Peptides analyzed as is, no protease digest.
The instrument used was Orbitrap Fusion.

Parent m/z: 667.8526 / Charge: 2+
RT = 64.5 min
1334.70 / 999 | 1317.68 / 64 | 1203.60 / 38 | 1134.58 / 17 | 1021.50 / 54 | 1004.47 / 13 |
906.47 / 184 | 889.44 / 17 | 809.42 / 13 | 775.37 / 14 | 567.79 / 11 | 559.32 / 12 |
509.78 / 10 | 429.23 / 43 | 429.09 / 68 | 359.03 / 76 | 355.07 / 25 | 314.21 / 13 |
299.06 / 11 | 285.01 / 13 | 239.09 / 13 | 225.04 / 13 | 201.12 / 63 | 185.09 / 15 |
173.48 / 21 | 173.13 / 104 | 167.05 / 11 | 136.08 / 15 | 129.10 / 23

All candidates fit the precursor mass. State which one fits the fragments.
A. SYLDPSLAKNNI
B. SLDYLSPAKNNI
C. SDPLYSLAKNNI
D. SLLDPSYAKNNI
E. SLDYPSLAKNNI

Result: D, SLLDPSYAKNNI. Count the b and y ions that match: 2 for A, 5 for B, 2 for C, 10 for D and 5 for E.

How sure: very high
Peak annotations: 559.32 = y5, 809.42 = y7, 906.47 = y8, 1021.50 = y9, 1134.58 = y10, 567.79 = y10²⁺, 201.12 = b2, 314.21 = b3, 429.23 = b4, 1203.60 = b11, 889.44 = y8-NH3, 1004.47 = y9-NH3, 173.13 = a2, 1334.70 = prec, 136.08 = immonium Y